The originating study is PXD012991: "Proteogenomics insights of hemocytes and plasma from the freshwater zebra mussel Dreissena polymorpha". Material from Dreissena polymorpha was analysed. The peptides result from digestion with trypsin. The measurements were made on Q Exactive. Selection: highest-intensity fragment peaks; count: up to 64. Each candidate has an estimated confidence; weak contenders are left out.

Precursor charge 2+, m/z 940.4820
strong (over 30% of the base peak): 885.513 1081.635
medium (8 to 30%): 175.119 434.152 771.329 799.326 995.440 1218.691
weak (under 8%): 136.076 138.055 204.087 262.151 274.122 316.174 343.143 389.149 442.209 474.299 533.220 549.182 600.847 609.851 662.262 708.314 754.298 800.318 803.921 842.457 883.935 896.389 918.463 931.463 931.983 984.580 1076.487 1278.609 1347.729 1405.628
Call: LC[+57.0215]C[+57.0215]VEHPVPSQVIVSR (99%)
PTMs: carbamidomethylation on C2 and carbamidomethylation on C3; Elemental formula: C80H134N24O24S2; Calculated mass: 1878.9444 Da; Mass error: +2.7 ppm; Bonds covered: 11 of 15; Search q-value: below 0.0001; Species: Dreissena polymorpha
Assignments: 175.119 -> y1 | 262.151 -> y2 | 474.299 -> y4 | 885.513 -> y8 | 984.580 -> y9 | 1081.635 -> y10 | 1218.691 -> y11 | 609.851 -> y11^2 | 1347.729 -> y12 | 803.921 -> y14^2 | 883.935 -> y15^2 | 274.122 -> b2 | 434.152 -> b3 | 533.220 -> b4 | 662.262 -> b5 | 799.326 -> b6 | 995.440 -> b8 | 600.847 -> y11-H2O^2 | 771.329 -> a6 | 931.463 -> prec-H2O^2 | 389.149 -> int C[+57.0215]VE | 549.182 -> int C[+57.0215]C[+57.0215]VE